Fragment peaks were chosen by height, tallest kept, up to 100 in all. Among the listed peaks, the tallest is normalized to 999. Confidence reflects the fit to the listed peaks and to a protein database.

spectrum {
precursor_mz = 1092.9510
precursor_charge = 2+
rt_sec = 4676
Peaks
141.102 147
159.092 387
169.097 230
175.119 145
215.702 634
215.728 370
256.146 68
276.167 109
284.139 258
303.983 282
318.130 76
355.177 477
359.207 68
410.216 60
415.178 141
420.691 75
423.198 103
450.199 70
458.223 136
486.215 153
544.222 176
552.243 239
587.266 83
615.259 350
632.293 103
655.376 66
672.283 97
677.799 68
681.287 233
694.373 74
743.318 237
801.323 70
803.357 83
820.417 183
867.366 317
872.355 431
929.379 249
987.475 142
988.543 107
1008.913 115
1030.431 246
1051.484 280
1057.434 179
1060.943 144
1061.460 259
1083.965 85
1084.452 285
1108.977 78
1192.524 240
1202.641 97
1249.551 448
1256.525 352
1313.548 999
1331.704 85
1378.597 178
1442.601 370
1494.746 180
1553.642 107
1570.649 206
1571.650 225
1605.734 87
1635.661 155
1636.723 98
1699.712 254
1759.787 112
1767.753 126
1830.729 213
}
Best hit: APWMEQEGPEYWEEM[Oxidation]TR - 0.99
Mods: oxidation on M15
Explained intensity: 64%
Precursor neutral mass: 2183.887 Da
Matched peaks: 141.10 a2, 159.09 W immonium, 169.10 b2, 175.12 y1, 256.15 PW-CO internal, 276.17 y2, 284.14 PW internal, 355.18 b3, 415.18 PWM internal, 423.20 y3, 458.22 a4, 486.22 b4, 544.22 PWME internal, 552.24 y4, 587.27 a5, 615.26 b5, 672.28 PWMEQ internal, 681.29 y5, 743.32 b6, 801.32 PWMEQE internal, 867.37 y6, 872.36 b7, 929.38 b8, 1008.91 y15^2, 1030.43 y7, 1057.43 y16^2, 1192.52 y9-CH4SO, 1249.55 y10-CH4SO, 1256.53 y9, 1313.55 y10, 1378.60 y11-CH4SO, 1442.60 y11, 1570.65 y12, 1571.65 y12+i, 1830.73 y14
Apparently also in the isolation window: YAGSALQYEDVSTAVQNLQK (2+, m/z 1093.04): 450.20 b5, 988.54 y9, 1202.64 y11, 1494.75 y13

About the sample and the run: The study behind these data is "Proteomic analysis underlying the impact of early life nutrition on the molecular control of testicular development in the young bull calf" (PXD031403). The sample analysed here came from Bos taurus. The sample: material: testes parenchyma. Proteins were digested with trypsin. Peptides were fragmented with HCD and the spectra were recorded on Q Exactive.